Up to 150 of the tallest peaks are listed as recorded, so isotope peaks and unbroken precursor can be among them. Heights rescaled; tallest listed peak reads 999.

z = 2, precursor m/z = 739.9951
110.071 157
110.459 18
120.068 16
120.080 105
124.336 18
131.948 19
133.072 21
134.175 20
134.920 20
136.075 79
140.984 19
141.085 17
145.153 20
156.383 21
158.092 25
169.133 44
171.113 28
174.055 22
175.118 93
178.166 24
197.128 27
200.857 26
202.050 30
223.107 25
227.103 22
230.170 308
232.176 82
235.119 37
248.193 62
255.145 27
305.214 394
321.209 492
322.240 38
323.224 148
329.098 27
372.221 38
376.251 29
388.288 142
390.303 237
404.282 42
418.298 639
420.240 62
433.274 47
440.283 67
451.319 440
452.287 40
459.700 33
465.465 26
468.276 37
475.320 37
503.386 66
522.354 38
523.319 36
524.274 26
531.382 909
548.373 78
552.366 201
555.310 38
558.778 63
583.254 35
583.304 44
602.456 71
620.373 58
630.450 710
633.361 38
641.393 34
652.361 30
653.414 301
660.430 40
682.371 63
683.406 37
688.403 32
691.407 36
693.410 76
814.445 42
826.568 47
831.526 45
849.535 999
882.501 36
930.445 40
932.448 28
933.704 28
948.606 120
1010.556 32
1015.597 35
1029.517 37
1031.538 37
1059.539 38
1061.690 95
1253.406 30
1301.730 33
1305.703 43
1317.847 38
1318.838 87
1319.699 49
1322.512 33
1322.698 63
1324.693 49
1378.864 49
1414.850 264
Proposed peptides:
1. [+304.2071]-ILVPVTTK[+304.2071], probability 98%
Modifications: a TMTpro tag on the N-terminus and a TMTpro tag on K8
Elemental formula: C57[13C]14H125N11[15N]4O17
Bond coverage: 6 of 7
Source protein: Chaperone Ric-8B (Ric8b, Q80XE1)
Species: Mus musculus
Measured neutral mass: 1477.976 Da
Order not shown by the fragments: P4-V5
Peak annotations:
y5 849.535
b2 531.382
b3 630.450
b1 418.298
y1 451.319
cleaved tag 305.214
y3 653.414
a1 390.303
y2 552.366
y6 948.606
y7 1061.690
a3 602.456
a2 503.386
b5 826.568
y5-H2O 831.526
internal-VP-CO 169.133
internal-VP 197.128

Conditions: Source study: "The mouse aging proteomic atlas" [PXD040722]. Origin (species): Mus musculus. Recorded for this sample: strain: C57BL/6J; genotype: wild type; mixed in run: ages 6, 15, 24 and 30 months. The digesting enzyme was trypsin. Instrument = Orbitrap Fusion Lumos.